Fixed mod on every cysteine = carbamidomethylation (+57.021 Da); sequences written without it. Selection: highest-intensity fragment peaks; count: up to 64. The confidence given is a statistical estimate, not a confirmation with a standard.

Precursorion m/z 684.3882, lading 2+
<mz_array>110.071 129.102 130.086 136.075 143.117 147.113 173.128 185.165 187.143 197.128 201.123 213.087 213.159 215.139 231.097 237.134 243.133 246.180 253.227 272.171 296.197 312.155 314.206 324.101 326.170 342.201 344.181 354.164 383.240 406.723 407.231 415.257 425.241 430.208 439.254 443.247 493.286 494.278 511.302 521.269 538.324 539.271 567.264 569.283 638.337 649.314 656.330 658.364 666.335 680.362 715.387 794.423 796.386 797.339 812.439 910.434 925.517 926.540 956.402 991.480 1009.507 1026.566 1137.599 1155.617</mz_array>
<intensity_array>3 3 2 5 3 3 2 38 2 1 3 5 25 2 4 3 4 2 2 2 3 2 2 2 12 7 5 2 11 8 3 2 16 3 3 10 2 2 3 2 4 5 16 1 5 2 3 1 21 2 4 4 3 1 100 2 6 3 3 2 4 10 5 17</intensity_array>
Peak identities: immonium H at 110.071 | y1-H2O at 129.102 | y1-NH3 at 130.086 | y1 at 147.113 | a2 at 185.165 | internal TL-CO at 187.143 | internal TL-H2O at 197.128 | internal ET-H2O at 213.087 | b2 at 213.159 | internal TL at 215.139 | internal ET at 231.097 | internal HV at 237.134 | internal IE at 243.133 | y2 at 246.180 | a3 at 314.206 | internal IET-H2O at 326.170 | b3 at 342.201 | internal IET at 344.181 | y3 at 383.240 | y7 2+ at 406.723 | a4 at 415.257 | b4-H2O at 425.241 | internal PGFQ at 430.208 | b4 at 443.247 | y4-H2O at 493.286 | y4 at 511.302 | b5-H2O at 538.324 | internal PGFQH at 567.264 | y5 at 658.364 | internal PGFQHV at 666.335 | y6 at 715.387 | y7 at 812.439 | y8 at 925.517 | y9 at 1026.566 | y10-H2O at 1137.599 | y10 at 1155.617
Top hit: VIETLPGFQHVK (confidence 99%)
Theoretical neutral mass: 1366.7609 Da | Matched intensity: 83% | Bonds covered: 10 of 11 | Measured neutral mass: 1366.762 Da | Order not shown by the fragments: V1-I2

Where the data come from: Cleaved with trypsin. The data come from Orbitrap Fusion Lumos.